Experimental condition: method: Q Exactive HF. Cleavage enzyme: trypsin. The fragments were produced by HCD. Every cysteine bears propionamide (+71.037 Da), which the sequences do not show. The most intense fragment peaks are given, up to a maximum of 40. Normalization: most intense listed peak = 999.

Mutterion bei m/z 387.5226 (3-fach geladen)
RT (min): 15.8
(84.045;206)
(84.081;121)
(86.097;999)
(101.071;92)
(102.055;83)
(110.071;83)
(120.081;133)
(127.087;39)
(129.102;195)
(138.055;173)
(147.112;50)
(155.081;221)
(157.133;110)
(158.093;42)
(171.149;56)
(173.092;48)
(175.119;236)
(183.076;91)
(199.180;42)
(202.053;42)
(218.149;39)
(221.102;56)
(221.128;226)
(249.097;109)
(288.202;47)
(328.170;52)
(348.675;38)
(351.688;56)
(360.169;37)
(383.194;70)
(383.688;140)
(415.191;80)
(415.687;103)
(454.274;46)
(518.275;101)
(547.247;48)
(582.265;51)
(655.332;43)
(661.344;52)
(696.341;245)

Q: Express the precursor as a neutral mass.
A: That works out to 1159.546 Da: (m/z − 1.00728) × 3.

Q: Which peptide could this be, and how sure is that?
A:
1) EAIQHM(+15.99)M(+15.99)IR: almost certain, 98%

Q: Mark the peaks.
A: E-H2O immonium 84.045 | L/I immonium 86.097 | Q immonium 101.071 | a1 102.055 | H immonium 110.071 | y1-NH3 158.093 | a2 173.092 | y1 175.119 | b2-H2O 183.076 | y2 288.202 | y5-CH4SO^2 328.170 | y5^2 360.169 | y6-NH3^2 415.687 | y4-CH4SO 518.275 | y4 582.265 | y5-CH4SO 655.332